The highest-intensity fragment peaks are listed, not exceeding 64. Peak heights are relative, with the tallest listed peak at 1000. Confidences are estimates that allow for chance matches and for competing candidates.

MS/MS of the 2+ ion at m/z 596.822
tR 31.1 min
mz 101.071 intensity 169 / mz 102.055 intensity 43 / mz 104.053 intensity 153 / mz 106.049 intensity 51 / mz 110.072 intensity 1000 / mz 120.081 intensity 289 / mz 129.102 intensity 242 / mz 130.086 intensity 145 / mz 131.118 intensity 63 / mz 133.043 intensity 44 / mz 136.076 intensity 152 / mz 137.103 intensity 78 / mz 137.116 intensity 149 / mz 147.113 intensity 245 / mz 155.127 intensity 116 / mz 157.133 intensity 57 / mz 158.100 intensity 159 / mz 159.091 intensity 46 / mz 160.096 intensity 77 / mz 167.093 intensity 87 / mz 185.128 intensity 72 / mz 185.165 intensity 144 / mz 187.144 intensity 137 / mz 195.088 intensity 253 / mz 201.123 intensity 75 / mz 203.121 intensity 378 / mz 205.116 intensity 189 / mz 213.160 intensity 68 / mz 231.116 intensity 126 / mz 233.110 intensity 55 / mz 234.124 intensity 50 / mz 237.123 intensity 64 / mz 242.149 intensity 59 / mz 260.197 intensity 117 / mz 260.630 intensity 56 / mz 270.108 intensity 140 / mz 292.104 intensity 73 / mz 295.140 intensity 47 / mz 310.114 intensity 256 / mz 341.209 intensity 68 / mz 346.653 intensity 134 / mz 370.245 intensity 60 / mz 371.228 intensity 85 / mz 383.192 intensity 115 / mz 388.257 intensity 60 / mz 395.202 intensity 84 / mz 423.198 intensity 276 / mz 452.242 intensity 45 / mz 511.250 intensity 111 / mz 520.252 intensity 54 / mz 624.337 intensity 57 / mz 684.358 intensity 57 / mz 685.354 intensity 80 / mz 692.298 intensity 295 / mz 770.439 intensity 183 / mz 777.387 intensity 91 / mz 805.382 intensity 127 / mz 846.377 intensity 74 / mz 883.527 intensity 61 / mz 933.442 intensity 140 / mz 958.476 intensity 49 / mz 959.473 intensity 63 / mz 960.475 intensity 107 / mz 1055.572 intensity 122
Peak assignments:
ion	m/z
y1	147.113
y2	260.197
y3	388.257
y6	770.439
y7	883.527
y9	1055.572
b2	195.088
b3	310.114
b4	423.198
b5	520.252
b5++	260.630
b6	692.298
b6++	346.653
b7	805.382
b8	933.442
y1-H2O	129.102
y1-NH3	130.086
y3-H2O	370.245
y3-NH3	371.228
b3-H2O	292.104
a2	167.093
a4	395.202
a7	777.387
internal-IQ	242.149
internal-PD(+57.02)	270.108
internal-LPD(+57.02)	383.192
internal-PD(+57.02)IQ	511.250
internal-PD(+57.02)IQI	624.337
imm Q	101.071
imm H	110.072
Candidates, best first:
#1 HGDLPD(+57.02)IQIK	very likely
Formula: C52H85N15O17
Monoisotopic mass: 1191.6248 Da
Backbone bonds with an ion: 9 of 9
Organism: Homo sapiens
Observed mass: 1191.629 Da

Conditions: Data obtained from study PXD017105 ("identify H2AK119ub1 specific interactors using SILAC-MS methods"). The analysed material came from Homo sapiens. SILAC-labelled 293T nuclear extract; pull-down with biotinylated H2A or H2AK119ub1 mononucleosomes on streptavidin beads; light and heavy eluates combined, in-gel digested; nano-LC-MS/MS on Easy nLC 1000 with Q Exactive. Sample details: strain: HEK293T; material: nuclear extract pull-down; extract: mononucleosome pull-down, in-gel digest; bait: H2AK119ub1 mononucleosome and unmodified H2A mononucleosome mixed. Cleaved with trypsin. Measured on Q Exactive (HCD).